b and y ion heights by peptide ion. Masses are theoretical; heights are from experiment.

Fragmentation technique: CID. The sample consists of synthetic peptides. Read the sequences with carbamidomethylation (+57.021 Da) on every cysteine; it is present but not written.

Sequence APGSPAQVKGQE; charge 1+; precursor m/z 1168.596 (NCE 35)
461.2354 6 y4
560.3038 2 y5
609.2991 6 b7
688.3624 3 y6
708.3675 20 b8
759.3995 2 y7
836.4625 43 b9
856.4523 35 y8
893.4839 17 b10
943.4843 24 y9
1000.5058 100 y10
1021.5425 58 b11
1097.5586 8 y11

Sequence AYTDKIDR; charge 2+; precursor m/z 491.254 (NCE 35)
175.1190 20 y1
235.1077 24 b2
266.1661 9 y4++
290.1459 11 y2
323.6796 5 y5++
336.1554 10 b3
374.2034 100 y6++
403.2299 30 y3
404.1978 5 b7++
451.1823 11 b4
455.7351 49 y7++
531.3250 44 y4
579.2773 2 b5
646.3519 38 y5
692.3614 5 b6
747.3995 85 y6
807.3883 20 b7
910.4629 1 y7

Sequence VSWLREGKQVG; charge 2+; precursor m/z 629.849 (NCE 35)
187.1077 2 b2
303.1663 3 y3
373.1870 3 b3
386.2110 2 b6++
387.2169 2 y7++
414.7218 2 b7++
431.2613 3 y4
443.7589 2 y8++
478.7693 6 b8++
486.2711 4 b4
488.2827 6 y5
536.7985 27 y9++
542.7985 100 b9++
580.3146 19 y10++
592.3328 44 b10++
617.3253 7 y6
642.3722 10 b5
771.4148 12 b6
773.4265 13 y7
828.4363 11 b7
886.5105 10 y8
956.5312 46 b8
1072.5898 4 y9
1084.5898 6 b9

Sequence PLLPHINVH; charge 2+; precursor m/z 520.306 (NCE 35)
156.0768 6 y1
211.1441 33 b2
255.1452 1 y2
279.6736 2 b5++
310.1692 13 y5++
324.2282 23 b3
358.6956 10 y6++
369.1881 7 y3
393.2371 2 b7++
415.2376 15 y7++
421.2809 4 b4
442.7713 3 b8++
471.7796 5 y8++
482.2722 8 y4
558.3398 3 b5
619.3311 5 y5
671.4239 7 b6
716.3839 100 y6
785.4669 2 b7
829.4679 18 y7
884.5353 16 b8
942.5519 1 y8

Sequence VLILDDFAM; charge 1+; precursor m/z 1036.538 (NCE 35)
326.2438 1 b3
439.3279 3 b4
554.3548 5 b5
598.2177 2 y5
669.3818 10 b6
711.3018 11 y6
816.4502 55 b7
824.3859 11 y7
887.4873 100 b8

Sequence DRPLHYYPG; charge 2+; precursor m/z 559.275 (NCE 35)
173.0921 23 y2
272.1353 2 b2
310.1692 5 b5++
336.1554 12 y3
391.7008 37 b6++
423.7109 5 y7++
473.2325 73 b7++
482.2722 5 b4
499.2187 3 y4
501.7614 13 y8++
521.7589 12 b8++
619.3311 13 b5
636.2776 4 y5
782.3944 27 b6
846.4145 6 y7
945.4577 100 b7